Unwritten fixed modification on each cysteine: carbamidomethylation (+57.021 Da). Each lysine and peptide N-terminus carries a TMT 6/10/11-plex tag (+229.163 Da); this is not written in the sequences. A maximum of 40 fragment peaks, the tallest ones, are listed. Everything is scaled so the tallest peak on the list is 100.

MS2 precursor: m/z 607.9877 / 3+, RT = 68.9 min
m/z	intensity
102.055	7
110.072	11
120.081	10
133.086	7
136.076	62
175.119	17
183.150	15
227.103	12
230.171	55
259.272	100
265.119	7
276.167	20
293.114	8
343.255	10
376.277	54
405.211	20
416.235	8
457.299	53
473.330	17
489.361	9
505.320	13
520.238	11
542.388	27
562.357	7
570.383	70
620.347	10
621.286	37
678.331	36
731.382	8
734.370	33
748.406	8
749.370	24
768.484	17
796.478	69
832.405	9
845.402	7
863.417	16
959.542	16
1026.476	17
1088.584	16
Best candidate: LNLPEYEITDETR 99%
PTMs: only the fixed ones | Molecular formula: C77[13C]4H129N18[15N]O28 | Precursor error: +2.9 ppm | Source protein: Chemotaxis protein CheW (cheW, P39802) | Position in protein: 67-79 | Measured neutral mass: 1820.941 Da
Interpreted peaks: 102.055 E immonium, 136.076 Y immonium, 175.119 y1, 227.103 int. PE, 230.171 whole tag, 265.119 int. EY-CO, 276.167 y2, 293.114 int. EY, 343.255 b1, 405.211 y3, 457.299 b2, 520.238 y4, 542.388 a3, 570.383 b3, 621.286 y5, 734.370 y6, 768.484 a5, 796.478 b5, 845.402 y7-H2O, 863.417 y7, 959.542 b6, 1026.476 y8, 1088.584 b7
Apparently also in the isolation window: ADFDALPIQDEK/3 at m/z 607.33, with 376.277 y1, 416.235 b2, 505.320 y2, 620.347 y3, 678.331 b4, 748.406 y4, 749.370 b5

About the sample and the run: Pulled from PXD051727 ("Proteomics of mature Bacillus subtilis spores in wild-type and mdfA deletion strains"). Sample species: Bacillus subtilis PY79. Sample conditions: strain: PY79; material: mature spores; extract: high pH reversed-phase peptide fraction; fraction: 2. Peptides were produced with trypsin as the protease. Measurements were performed with Orbitrap Fusion as the instrument.